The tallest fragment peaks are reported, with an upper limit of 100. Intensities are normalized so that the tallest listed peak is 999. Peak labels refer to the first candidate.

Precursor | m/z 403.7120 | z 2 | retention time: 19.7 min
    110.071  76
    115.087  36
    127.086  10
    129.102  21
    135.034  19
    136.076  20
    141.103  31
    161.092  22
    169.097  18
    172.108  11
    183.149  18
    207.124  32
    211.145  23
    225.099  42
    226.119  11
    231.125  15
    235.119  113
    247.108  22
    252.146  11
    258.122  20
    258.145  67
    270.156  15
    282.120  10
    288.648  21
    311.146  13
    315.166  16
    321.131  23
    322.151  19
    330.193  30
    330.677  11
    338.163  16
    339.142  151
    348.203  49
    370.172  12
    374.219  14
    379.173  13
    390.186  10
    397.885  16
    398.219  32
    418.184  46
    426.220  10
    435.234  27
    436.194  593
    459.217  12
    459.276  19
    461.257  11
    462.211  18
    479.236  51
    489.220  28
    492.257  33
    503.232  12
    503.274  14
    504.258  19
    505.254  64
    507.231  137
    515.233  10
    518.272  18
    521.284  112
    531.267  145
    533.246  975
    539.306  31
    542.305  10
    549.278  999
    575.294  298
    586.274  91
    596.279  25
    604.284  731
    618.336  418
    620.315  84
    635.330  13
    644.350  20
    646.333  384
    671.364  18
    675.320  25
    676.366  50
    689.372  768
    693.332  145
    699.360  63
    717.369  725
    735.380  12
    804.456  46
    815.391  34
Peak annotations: y2 (161.092) | y3 (258.145) | y4 (315.166) | y6 (459.217) | y7 (596.279) | y8 (693.332) | b2 (211.145) | b3 (348.203) | b4 (435.234) | b5 (492.257) | b6 (549.278) | b7 (646.333) | b8 (717.369) | y8-H2O (675.320) | y8-H2O^2 (338.163) | b3-H2O (330.193) | b6-H2O (531.267) | b8-H2O (699.360) | a2 (183.149) | a6 (521.284) | a7 (618.336) | a8 (689.372) | internal-GPA (226.119) | internal-HSG (282.120) | internal-PHS (322.151) | internal-HSGG (339.142) | internal-PHSG (379.173) | internal-PHSGG (436.194) | internal-PHSGGP (533.246) | immonium H (110.071)
Assignment: LPHSGGPAA [confident, 99%]
PTMs: none | Elemental formula: C35H55N11O11 | Matched intensity: 71% | Bond coverage: 8 of 8 | Protein: Trinucleotide repeat-containing gene 18 protein (TNRC18, O15417) | Neutral mass: 805.409 Da | Residues whose order the peaks leave open: none

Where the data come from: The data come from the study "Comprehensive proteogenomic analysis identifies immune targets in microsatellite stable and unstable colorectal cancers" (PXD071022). The material is from Homo sapiens. Recorded for this sample: material: primary tumor tissue (colon); clinical group: colorectal adenocarcinoma; extract: HLA class I peptides (W6/32 immunoprecipitation). Sample preparation did not include digestion with a protease. Instrument = Orbitrap Ascend.